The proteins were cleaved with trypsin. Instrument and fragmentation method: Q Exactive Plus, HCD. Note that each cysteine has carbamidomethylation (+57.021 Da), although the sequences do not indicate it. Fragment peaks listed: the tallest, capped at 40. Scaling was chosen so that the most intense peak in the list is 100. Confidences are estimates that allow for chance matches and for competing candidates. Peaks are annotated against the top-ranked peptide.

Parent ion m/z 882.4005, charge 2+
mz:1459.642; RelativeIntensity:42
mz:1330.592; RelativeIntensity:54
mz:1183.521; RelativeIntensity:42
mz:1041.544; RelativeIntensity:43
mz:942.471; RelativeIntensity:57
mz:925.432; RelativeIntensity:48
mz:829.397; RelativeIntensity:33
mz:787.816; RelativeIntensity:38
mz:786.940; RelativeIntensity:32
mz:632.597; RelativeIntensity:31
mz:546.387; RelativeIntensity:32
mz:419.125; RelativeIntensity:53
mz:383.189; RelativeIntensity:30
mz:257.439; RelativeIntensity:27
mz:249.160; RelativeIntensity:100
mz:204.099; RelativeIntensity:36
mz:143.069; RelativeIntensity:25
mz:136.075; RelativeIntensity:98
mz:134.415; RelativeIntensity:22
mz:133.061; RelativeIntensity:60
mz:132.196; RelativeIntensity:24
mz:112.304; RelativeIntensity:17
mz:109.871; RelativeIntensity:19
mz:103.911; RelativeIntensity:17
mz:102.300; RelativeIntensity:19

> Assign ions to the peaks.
{"y1": 133.061, "y2": 204.099, "b7": 829.397, "b8": 942.471, "b9": 1041.544, "b11": 1330.592, "b12": 1459.642, "b8-NH3": 925.432, "a2": 249.160, "internal CEE": 419.125, "imm Y": 136.075}

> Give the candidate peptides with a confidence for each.
YLSDNVHLVCEETAN (very strong)

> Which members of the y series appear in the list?
y1 and y2.

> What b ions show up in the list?
b7, b8, b9, b11 and b12.